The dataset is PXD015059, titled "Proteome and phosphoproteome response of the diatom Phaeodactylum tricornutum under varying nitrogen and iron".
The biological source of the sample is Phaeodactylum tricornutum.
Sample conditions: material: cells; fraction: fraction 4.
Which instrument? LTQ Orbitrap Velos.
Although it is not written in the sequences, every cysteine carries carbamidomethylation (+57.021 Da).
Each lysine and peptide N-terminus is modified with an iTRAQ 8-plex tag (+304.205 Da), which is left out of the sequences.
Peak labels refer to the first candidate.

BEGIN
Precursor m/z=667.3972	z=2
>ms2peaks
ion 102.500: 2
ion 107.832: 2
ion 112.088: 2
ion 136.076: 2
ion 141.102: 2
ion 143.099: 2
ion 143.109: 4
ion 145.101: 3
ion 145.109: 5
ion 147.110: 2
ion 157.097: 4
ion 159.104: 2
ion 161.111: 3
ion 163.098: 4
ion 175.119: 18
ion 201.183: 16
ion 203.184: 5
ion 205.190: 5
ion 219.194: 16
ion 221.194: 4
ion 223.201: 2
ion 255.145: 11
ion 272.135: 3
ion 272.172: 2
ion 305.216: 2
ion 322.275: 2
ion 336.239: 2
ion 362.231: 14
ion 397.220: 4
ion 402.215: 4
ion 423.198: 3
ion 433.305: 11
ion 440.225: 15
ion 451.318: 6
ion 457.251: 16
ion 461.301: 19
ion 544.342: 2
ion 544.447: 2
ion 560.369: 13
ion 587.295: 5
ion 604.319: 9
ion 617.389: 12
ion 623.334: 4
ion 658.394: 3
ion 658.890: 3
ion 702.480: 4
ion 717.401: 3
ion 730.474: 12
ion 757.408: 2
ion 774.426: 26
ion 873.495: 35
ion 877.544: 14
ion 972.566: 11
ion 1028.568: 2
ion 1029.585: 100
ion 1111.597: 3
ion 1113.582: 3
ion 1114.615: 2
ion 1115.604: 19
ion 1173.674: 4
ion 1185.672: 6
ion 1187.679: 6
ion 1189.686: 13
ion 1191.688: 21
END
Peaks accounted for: 112.088 -> R-NH3 immonium, 157.097 -> internal VG, 175.119 -> y_1, 272.135 -> y_2-NH3, 305.216 -> tag ion, 362.231 -> b_1, 433.305 -> a_2, 440.225 -> y_4-NH3, 457.251 -> y_4, 461.301 -> b_2, 560.369 -> b_3, 587.295 -> y_5-NH3, 604.319 -> y_5, 617.389 -> b_4, 658.394 -> precursor-H2O^2+, 658.890 -> precursor-NH3^2+, 702.480 -> a_5, 717.401 -> y_6, 730.474 -> b_5, 757.408 -> y_7-NH3, 774.426 -> y_7, 873.495 -> y_8, 877.544 -> b_6, 972.566 -> y_9
Ranked matches:
* GVVGIFPANR: 0.99
PTMs: only the fixed ones
Molecular formula: C54[13C]7H100N17[15N]O15
Theoretical neutral mass: 1332.7821 Da
Precursor error: -1.7 ppm
Share of listed intensity explained: 46%
Backbone bonds with an ion: 7 of 9